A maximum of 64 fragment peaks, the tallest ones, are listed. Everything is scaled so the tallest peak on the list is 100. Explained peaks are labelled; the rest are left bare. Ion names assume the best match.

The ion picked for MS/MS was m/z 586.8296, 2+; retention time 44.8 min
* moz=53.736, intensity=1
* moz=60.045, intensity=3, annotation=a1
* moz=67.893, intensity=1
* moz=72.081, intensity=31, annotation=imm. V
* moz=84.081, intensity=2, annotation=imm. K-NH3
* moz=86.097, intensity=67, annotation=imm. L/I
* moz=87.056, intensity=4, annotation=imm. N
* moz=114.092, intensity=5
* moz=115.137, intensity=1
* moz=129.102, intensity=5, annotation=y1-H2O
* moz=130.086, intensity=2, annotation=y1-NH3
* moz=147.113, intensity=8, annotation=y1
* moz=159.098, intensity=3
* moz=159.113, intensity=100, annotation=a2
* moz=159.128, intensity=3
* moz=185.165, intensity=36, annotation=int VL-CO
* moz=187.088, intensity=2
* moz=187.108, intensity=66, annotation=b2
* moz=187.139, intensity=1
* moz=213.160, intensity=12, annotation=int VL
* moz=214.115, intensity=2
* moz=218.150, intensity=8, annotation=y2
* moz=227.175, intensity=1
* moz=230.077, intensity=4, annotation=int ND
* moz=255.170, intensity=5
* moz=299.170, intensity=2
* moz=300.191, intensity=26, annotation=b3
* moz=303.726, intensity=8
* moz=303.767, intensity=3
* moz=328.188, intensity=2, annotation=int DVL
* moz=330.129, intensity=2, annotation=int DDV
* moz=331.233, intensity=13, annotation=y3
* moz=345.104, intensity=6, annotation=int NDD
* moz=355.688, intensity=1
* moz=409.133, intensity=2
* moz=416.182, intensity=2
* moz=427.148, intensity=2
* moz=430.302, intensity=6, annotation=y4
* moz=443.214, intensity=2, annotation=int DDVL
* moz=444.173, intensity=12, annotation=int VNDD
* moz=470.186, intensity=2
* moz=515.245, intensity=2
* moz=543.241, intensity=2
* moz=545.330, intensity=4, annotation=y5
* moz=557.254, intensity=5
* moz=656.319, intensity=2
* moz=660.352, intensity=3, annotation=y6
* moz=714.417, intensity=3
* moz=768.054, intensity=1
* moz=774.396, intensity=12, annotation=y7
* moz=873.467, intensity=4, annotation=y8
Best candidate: SVLVNDDVLAK
Est. probability: 99%
Mods: none
Theoretical neutral mass: 1171.6449 Da
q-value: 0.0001
Organism: Fructobacillus tropaeoli
Stretches of unproven order: S1-V2

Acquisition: The sample comes from Fructobacillus tropaeoli. Digestion protease: trypsin. MS2 spectra: HCD, acquired on Q Exactive HF.